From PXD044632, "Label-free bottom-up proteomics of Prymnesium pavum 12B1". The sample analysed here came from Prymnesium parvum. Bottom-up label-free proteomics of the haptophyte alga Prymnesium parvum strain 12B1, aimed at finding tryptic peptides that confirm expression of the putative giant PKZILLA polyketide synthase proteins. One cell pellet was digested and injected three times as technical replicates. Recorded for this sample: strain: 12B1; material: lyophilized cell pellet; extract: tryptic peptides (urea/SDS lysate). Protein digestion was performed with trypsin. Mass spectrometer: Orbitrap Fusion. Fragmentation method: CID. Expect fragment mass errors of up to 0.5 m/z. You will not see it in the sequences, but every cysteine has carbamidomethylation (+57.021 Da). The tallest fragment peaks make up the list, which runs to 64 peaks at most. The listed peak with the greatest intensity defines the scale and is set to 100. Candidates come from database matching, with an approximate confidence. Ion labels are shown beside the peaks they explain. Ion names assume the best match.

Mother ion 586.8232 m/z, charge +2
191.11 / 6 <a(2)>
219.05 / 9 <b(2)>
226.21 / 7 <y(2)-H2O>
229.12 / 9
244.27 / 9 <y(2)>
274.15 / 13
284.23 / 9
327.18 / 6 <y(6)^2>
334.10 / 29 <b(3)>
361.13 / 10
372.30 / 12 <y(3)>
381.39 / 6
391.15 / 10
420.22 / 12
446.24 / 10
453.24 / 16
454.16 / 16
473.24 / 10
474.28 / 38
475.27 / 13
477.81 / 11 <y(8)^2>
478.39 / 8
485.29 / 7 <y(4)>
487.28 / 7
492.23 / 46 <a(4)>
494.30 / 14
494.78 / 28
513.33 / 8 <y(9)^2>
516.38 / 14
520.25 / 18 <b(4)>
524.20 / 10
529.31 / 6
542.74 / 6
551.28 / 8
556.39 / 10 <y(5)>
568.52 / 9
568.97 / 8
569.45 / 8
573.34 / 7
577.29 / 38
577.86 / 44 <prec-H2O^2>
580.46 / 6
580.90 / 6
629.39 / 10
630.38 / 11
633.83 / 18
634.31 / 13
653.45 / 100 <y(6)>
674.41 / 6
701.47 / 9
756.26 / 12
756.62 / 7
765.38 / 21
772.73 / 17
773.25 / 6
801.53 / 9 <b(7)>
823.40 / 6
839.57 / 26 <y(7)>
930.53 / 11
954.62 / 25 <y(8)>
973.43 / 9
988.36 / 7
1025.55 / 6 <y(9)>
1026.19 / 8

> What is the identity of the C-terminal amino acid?
Lysine (K).

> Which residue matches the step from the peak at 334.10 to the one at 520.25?
Observed 186.15, residue mass 186.08, matched to tryptophan (W).

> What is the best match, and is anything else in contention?
FADWPALKPK - firm

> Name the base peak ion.
m/z 653.45 is identified as y(6), representing the last 6 residues (PALKPK), charge 1+.